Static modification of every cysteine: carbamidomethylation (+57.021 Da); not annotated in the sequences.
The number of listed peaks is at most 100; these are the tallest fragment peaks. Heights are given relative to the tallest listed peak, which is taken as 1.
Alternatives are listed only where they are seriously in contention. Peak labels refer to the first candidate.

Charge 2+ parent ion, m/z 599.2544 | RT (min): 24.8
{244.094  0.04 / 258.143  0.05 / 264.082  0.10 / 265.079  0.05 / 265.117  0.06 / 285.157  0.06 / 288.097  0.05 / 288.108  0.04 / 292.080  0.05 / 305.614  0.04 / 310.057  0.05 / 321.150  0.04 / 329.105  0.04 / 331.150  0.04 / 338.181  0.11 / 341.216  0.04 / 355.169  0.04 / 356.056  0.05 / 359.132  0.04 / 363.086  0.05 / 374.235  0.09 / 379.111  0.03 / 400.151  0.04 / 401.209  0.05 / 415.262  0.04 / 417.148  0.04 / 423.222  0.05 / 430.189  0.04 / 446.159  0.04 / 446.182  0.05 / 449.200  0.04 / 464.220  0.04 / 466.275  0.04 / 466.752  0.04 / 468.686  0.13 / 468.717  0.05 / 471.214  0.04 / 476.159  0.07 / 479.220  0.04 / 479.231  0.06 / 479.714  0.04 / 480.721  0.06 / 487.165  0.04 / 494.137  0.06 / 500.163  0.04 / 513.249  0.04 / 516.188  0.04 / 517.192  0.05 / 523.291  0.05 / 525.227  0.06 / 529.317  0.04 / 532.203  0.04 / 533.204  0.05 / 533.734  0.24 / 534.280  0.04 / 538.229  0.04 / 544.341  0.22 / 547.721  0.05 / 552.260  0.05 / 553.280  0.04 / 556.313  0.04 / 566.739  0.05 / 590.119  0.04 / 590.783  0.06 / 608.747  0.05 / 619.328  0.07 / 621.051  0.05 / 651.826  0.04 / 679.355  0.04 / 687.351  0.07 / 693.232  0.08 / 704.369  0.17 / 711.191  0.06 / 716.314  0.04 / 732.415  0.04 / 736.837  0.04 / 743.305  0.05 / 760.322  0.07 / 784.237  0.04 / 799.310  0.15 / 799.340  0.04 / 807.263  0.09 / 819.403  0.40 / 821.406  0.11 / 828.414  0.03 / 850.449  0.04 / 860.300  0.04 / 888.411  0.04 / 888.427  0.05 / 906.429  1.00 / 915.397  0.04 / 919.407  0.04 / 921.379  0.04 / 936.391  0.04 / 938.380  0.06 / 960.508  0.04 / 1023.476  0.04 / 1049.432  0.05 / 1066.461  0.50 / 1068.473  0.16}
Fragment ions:
374.24,y3
544.34,y5
704.37,y6
819.40,y7
906.43,y8
1066.46,y9
533.73,y9^2+
292.08,b2
379.11,b3
494.14,b4
711.19,b6
687.35,y6-NH3
888.43,y8-H2O
1049.43,y9-NH3
525.23,y9-NH3^2+
264.08,a2
285.16,int. GLN
341.22,int. LNL
Plausible peptides:
1. MCSDCGLNLK (confidence 99%)
Elemental formula: C46H80N14O17S3 | Monoisotopic mass: 1196.4988 Da | Cleavages seen: 7 of 9 | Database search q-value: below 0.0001 | Protein match: PDZ and LIM domain protein 4 (PDLIM4, P50479) | Residues: 280-289 | Measured neutral mass: 1196.494 Da | Termini: one end was not made by the enzyme

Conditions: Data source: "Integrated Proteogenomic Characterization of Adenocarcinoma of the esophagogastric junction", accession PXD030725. Taxon: Homo sapiens. Digested with trypsin. Spectrometer: autoflex.